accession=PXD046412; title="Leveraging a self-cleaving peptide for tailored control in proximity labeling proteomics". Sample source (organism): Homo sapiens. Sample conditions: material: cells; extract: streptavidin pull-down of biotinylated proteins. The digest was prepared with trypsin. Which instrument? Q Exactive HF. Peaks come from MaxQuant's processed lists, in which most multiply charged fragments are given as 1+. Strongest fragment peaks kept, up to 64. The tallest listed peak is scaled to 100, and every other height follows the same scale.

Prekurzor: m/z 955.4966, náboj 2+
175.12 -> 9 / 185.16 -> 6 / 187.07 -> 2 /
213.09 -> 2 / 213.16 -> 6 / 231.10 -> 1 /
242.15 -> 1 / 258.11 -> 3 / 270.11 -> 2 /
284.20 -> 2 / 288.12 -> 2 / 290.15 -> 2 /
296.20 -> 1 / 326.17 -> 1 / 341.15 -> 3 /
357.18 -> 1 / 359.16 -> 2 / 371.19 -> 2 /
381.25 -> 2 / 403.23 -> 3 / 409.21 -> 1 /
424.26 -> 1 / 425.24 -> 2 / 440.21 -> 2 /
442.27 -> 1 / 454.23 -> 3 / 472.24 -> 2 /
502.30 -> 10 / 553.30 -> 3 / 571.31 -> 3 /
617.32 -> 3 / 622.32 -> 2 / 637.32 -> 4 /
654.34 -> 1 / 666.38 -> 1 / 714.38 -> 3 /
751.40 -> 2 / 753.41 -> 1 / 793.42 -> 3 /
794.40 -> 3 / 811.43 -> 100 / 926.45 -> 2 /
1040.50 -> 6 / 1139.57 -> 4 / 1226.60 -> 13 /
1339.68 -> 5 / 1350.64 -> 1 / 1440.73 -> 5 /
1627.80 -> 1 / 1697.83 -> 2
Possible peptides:
1) VLAGETLSVNDPPDVLDR [0.99]
Modifications: none | Chemical formula: C82H136N22O30 | Monoisotopic mass: 1908.9793 Da | Matched intensity: 90% | Bond coverage: 15 of 17 | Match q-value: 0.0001 | Protein: Interleukin enhancer-binding factor 3 (ILF3, Q12906) | Residues: 183-200 | Species: Homo sapiens | Neutral mass: 1908.979 Da
Assignments: 175.12 -> y1, 185.16 -> a2, 187.07 -> internal GE, 213.09 -> internal DP, 213.16 -> b2, 231.10 -> internal ET, 242.15 -> internal LAG, 258.11 -> internal AGE, 270.11 -> internal GET-H2O, 284.20 -> b3, 288.12 -> internal GET, 290.15 -> y2, 359.16 -> internal AGET, 371.19 -> internal LAGE, 403.23 -> y3, 409.21 -> internal PPDV, 425.24 -> internal PDVL, 502.30 -> y4, 553.30 -> b6-H2O, 571.31 -> b6, 617.32 -> y5, 637.32 -> internal PPDVLD, 666.38 -> b7-H2O, 714.38 -> y6, 753.41 -> b8-H2O, 793.42 -> y7-H2O, 794.40 -> y7-NH3, 811.43 -> y7, 926.45 -> y8, 1040.50 -> y9, 1139.57 -> y10, 1226.60 -> y11, 1339.68 -> y12, 1440.73 -> y13, 1697.83 -> y16